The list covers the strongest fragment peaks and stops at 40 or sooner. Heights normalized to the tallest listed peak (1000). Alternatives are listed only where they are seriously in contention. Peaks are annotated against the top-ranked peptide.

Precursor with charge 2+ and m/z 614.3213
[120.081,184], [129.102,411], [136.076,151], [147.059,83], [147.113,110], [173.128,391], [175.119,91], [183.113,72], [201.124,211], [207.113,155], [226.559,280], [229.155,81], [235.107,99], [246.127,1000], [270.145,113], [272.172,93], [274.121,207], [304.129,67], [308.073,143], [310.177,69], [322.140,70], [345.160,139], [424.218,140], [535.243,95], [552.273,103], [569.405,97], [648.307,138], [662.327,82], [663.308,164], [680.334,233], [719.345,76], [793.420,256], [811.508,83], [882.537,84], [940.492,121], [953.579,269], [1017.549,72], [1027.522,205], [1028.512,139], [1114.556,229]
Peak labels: 147.11 (y1 +K), 310.18 (y2 +Y), 424.22 (y3 +N), 552.27 (y4 +Q), 680.33 (y5 +Q), 793.42 (y6 +I), 940.49 (y7 +F), 1027.52 (y8 +S), 1114.56 (y9 +S), 201.12 (b2 +IS), 129.10 (y1-H2O), 535.24 (y4-NH3), 663.31 (y5-NH3), 183.11 (b2-H2O), 270.15 (b3-H2O), 173.13 (a2), 207.11 (SF-CO internal), 235.11 (SF internal), 304.13 (SSF-H2O internal), 322.14 (SSF internal), 120.08 (immonium F), 136.08 (immonium Y)
Matches:
#1 ISSFIQQNYK (prob. 99%)
Calculated mass: 1226.6295 Da
Explained intensity: 54%
Protein: Small ribosomal subunit protein uS13 (rpsM, A0ABX5QRF7)
Protein's organism: Fervidobacterium changbaicum
Neutral mass: 1226.628 Da
Residues whose order the peaks leave open: none

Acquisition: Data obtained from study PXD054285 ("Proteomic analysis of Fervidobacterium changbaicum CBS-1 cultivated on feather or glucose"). Sample from Fervidobacterium changbaicum. Sample details: strain: CBS-1; genome: CP026721. Cleavage enzyme: trypsin. Measured on Orbitrap Exploris 480.